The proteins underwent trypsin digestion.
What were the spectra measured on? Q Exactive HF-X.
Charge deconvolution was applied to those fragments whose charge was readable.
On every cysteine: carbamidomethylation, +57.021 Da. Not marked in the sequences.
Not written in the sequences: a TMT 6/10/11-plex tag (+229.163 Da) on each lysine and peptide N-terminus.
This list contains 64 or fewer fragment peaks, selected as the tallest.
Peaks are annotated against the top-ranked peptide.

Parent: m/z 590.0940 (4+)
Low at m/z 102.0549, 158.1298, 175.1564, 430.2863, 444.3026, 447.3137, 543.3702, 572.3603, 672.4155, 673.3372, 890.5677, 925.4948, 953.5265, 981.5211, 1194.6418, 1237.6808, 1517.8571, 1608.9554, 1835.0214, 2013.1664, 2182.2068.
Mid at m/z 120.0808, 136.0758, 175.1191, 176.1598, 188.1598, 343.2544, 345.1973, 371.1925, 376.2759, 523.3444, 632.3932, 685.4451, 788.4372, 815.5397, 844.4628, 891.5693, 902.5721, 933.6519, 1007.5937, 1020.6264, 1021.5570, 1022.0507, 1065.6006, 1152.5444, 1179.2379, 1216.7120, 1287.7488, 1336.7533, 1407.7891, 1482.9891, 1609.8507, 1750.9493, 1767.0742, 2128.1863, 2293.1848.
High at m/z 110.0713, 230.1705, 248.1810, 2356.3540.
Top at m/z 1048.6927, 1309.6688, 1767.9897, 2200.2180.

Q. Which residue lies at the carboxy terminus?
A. K = lysine.

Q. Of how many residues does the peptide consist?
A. The peptide has 12 residues.

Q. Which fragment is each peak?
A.
1048.6927 y5
1309.6688 b7
230.1705 whole tag
376.2759 y1
345.1973 b1
136.0758 imm(Y)
120.0808 imm(F)
523.3444 y2
1065.6006 b5
102.0549 imm(E)
1194.6418 b6
2013.1664 y11
1835.0214 b10

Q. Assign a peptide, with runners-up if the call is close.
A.
  DYKAEEDPAKFK, probability 99%

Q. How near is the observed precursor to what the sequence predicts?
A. Theoretical m/z = 590.0935, thus error = +0.8 ppm.

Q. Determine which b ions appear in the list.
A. b1, b5, b6, b7 and b10.

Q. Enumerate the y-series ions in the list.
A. y1, y2, y5 and y11.